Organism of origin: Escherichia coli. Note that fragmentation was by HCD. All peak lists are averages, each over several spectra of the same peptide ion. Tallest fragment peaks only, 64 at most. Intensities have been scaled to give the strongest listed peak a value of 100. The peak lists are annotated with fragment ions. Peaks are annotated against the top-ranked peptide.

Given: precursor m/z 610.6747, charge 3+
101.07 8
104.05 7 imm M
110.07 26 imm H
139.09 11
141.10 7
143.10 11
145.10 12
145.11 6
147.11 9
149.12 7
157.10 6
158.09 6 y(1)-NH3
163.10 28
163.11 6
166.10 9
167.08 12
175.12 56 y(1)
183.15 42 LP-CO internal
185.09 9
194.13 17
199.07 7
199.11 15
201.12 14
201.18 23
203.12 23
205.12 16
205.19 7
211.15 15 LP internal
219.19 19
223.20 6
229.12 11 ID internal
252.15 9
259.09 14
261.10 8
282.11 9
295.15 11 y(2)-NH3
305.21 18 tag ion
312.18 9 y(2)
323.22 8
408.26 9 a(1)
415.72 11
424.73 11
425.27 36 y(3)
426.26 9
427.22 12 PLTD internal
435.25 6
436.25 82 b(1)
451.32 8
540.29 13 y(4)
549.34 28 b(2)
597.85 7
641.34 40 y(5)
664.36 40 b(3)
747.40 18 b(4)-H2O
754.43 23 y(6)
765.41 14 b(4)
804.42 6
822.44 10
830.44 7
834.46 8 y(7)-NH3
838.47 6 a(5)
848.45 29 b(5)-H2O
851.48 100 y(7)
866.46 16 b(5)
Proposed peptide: [iTRAQ8plex]-MIDTTLPLTDIHR (0.99)
Share of listed intensity explained: 62% | From protein: Adenosine deaminase (add, P22333) | Position in protein: 1-13 | Protein's organism: Escherichia coli